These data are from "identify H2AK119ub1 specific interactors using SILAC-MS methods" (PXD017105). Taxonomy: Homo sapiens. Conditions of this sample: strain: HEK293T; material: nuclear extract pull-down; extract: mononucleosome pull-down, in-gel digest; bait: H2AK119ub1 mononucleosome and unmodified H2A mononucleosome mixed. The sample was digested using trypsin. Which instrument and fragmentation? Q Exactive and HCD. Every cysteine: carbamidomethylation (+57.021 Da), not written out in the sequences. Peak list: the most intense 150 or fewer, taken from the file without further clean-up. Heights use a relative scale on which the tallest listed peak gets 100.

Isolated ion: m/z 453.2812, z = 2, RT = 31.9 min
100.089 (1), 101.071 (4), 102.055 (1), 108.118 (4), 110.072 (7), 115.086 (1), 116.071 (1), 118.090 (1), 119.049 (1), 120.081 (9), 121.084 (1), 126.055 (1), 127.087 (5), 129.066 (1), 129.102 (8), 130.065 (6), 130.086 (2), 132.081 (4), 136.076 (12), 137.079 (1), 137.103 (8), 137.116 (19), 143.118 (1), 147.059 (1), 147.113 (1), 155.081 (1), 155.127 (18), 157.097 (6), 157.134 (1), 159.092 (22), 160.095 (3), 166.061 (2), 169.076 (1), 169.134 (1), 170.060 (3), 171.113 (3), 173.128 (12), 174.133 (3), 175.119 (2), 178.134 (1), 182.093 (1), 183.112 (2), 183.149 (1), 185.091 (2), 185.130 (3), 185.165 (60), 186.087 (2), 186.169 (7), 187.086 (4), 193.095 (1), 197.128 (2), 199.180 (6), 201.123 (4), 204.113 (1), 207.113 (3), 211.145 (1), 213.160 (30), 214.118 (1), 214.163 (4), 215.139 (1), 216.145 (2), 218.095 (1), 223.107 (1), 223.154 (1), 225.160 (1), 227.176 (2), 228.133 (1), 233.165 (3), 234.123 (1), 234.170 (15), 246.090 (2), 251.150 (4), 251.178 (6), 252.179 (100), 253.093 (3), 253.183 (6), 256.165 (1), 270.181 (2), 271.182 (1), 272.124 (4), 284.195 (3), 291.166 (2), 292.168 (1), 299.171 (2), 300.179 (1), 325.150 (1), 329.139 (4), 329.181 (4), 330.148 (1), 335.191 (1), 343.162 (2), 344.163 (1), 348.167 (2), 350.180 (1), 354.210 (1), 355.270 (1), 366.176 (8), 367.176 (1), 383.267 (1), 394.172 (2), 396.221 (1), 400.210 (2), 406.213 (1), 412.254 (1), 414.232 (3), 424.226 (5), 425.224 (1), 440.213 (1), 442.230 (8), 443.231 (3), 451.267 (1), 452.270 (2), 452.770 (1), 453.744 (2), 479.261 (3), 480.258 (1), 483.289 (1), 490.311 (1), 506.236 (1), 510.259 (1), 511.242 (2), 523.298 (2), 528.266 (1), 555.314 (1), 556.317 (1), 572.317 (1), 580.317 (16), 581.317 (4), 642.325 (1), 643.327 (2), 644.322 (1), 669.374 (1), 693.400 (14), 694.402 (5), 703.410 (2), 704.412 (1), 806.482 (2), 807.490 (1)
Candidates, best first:
  VLLGVGDPK[+8.0142] (firm)
Mods: a heavy SILAC label on K9; Calculated monoisotopic mass: 904.5473 Da; Precursor error: +0.6 ppm; Explained intensity: 59%; Bond coverage: 7 of 8; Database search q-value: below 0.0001; Protein match: Nucleolar protein 56 (NOP56, O00567); Precursor neutral mass: 904.548 Da
Annotation:
- 129.102: int. GV-CO
- 137.116: y1-H2O+
- 143.118: int. LG-CO
- 155.127: y1+
- 157.097: int. GV
- 171.113: int. LG
- 185.165: a2+
- 186.169: a2+ 13C
- 199.180: int. LL-CO
- 213.160: b2+
- 214.118: int. GVG
- 214.163: b2+ 13C
- 227.176: int. LL
- 234.170: y2-H2O+
- 252.179: y2+
- 253.183: y2+ 13C
- 270.181: int. LGV
- 271.182: int. LGV 13C
- 272.124: int. VGD
- 284.195: int. LLG
- 350.180: y3-NH3+
- 355.270: a4+
- 383.267: b4+
- 406.213: y4-H2O+
- 424.226: y4+
- 523.298: y5+
- 580.317: y6+
- 581.317: y6+ 13C
- 693.400: y7+
- 694.402: y7+ 13C
- 806.482: y8+
- 807.490: y8+ 13C